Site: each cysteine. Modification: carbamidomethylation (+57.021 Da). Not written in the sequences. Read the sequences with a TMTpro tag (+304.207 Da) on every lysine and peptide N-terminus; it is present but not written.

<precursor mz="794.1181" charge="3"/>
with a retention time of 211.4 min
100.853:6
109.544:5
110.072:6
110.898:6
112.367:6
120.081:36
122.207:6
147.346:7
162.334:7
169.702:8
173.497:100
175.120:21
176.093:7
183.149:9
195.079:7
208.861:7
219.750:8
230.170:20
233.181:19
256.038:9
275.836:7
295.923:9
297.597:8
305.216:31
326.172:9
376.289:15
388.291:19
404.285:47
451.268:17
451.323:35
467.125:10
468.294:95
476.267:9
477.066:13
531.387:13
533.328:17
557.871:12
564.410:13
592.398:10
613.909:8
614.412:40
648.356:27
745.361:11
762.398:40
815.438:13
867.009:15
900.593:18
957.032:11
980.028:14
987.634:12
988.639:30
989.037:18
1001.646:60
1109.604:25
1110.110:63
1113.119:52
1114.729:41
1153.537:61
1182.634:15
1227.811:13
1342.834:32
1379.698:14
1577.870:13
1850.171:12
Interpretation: VEDNFEDIITKPPVR
Reliability: firm
Formula: C95[13C]14H176N22[15N]4O32
Theoretical neutral mass: 2379.3295 Da
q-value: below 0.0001
Source protein: Cytoplasmic dynein 1 light intermediate chain 1 (Dync1li1, Q8R1Q8)
Taxon: Mus musculus
Observed mass: 2379.332 Da
Order not fixed by the main ion series: F5-E6, P12-V14
Ions assigned: 468.294 is y4, 1153.537 is b7, 1001.646 is y6, 404.285 is b1, 1114.729 is y7, 762.398 is b4, 614.412 is y8²⁺, 120.081 is F immonium, 1342.834 is y9, 305.216 is tag ion, 648.356 is b3, 175.120 is y1, 900.593 is y5, 989.037 is y14²⁺, 451.268 is y4-NH3, 533.328 is b2, 867.009 is y12²⁺, 376.289 is a1, 980.028 is y14-H2O²⁺, 1379.698 is b9, 1227.811 is y8, 557.871 is y7²⁺, 957.032 is b11²⁺

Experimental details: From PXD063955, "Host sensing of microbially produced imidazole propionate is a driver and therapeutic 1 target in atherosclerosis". Material from Mus musculus was analysed. The protein sample was treated with trypsin for digestion. Tandem mass spectra were obtained on Orbitrap Fusion by means of HCD fragmentation.